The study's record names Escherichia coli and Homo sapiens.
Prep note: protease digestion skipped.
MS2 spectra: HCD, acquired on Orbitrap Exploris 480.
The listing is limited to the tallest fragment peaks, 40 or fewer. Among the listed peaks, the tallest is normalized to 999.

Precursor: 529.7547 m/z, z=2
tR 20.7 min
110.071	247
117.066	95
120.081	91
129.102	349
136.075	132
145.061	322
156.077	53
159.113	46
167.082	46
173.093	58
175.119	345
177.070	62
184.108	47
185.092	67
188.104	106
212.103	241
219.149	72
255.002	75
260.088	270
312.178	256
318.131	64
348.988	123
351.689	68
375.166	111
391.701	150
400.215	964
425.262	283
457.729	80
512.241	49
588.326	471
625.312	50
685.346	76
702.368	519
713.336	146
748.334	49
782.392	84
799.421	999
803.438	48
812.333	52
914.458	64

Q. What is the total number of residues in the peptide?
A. 9 residues in total.

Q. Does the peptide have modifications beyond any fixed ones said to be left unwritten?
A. Negative.

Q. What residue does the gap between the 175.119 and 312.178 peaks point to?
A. Difference 137.059, in line with histidine (H) (residue mass 137.059).

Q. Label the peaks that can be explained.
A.
  175.119 y1
  312.178 y2
  425.262 y3
  588.326 y4
  702.368 y5
  351.689 y5^2
  799.421 y6
  400.215 y6^2
  457.729 y7^2
  145.061 b2
  260.088 b3
  685.346 y5-NH3
  782.392 y6-NH3
  391.701 y6-NH3^2
  117.066 a2
  184.108 int. PN-CO
  212.103 int. PN
  375.166 int. PNY
  625.312 int. PNYLH
  110.071 immonium H
  136.075 immonium Y

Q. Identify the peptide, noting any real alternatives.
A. SGDPNYLHR (almost certain, 99%)

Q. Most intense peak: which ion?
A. The ion y6 accounts for m/z 799.421: the last 6 residues (PNYLHR), charge 1+.

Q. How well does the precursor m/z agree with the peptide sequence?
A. The calculated m/z comes out at 529.7543, for an error of +0.7 ppm.